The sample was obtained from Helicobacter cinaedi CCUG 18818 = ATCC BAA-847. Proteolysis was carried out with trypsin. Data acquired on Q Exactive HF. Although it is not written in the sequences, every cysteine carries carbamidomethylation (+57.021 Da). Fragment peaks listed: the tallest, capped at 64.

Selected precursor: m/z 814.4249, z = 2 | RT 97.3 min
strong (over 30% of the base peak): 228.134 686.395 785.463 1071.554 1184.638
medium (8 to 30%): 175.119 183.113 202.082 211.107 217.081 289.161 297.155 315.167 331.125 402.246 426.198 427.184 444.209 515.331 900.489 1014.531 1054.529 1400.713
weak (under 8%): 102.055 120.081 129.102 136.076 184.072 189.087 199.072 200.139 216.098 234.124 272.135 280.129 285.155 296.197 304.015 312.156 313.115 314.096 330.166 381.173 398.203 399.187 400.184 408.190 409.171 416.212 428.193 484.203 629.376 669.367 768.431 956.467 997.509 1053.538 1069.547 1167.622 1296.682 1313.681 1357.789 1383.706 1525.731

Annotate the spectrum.
y1	175.119
y2	289.161
y3	402.246
y4	515.331
y5	629.376
y6	686.395
y7	785.463
y8	900.489
y9	1014.531
y10	1071.554
y11	1184.638
y12	1313.681
y13	1400.713
b2	228.134
b3	315.167
b4	444.209
y2-NH3	272.135
y6-NH3	669.367
y7-NH3	768.431
y9-NH3	997.509
y10-H2O	1053.538
y10-NH3	1054.529
y11-NH3	1167.622
b2-NH3	211.107
b3-H2O	297.155
b4-H2O	426.198
b4-NH3	427.184
a2	200.139
a4	416.212
int NS-H2O	184.072
int SE-CO	189.087
int SE-H2O	199.072
int NS	202.082
int SE	217.081
int LGN	285.155
int SEL-H2O	312.156
int NSE-H2O	313.115
int SEL	330.166
int NSE	331.125
int LGND	400.184
E immonium	102.055

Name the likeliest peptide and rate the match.
INSELGNDVGNLLNR
Assignment confidence: near certain, 99%

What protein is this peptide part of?
Methionine--tRNA ligase (metG, A0ABN0BCT8), residues 349 to 363.

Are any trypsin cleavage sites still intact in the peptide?
No, none.

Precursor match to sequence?
The calculated m/z equals 814.4236; accordingly, the error equals +1.7 ppm.